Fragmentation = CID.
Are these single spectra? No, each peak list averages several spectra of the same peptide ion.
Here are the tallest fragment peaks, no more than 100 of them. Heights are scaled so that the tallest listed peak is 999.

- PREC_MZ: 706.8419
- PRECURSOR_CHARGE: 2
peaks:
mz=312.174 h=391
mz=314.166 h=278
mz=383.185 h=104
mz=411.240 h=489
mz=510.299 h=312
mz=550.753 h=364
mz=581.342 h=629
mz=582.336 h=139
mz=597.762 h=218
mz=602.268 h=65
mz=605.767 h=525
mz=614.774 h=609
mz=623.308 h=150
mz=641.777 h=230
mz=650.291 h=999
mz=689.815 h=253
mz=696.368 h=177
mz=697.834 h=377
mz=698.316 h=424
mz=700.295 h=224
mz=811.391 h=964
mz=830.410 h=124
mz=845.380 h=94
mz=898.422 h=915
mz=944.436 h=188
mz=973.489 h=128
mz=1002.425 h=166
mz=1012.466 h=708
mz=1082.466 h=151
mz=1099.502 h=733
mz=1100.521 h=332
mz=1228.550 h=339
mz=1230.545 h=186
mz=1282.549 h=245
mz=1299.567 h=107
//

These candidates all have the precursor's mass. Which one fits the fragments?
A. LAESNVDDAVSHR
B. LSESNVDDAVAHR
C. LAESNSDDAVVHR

Result: C, LAESNSDDAVVHR. b and y ion matches: 9 for A, 3 for B and 16 for C.

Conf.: high
Explained peaks: {"y2": 312.174, "b3": 314.166, "b4-H2O": 383.185, "y3": 411.240, "y4": 510.299, "y5": 581.342, "y5 M+1": 582.336, "b6": 602.268, "y11-H2O(2+)": 605.767, "y11(2+)": 614.774, "y12-NH3(2+)": 641.777, "y12(2+)": 650.291, "y6": 696.368, "parent-H2O(2+)": 697.834, "parent-NH3(2+)": 698.316, "y7": 811.391, "y8": 898.422, "b10": 1002.425, "y9": 1012.466, "y10-NH3": 1082.466, "y10": 1099.502, "y10 M+1": 1100.521, "y11": 1228.550, "y12-NH3": 1282.549, "y12": 1299.567}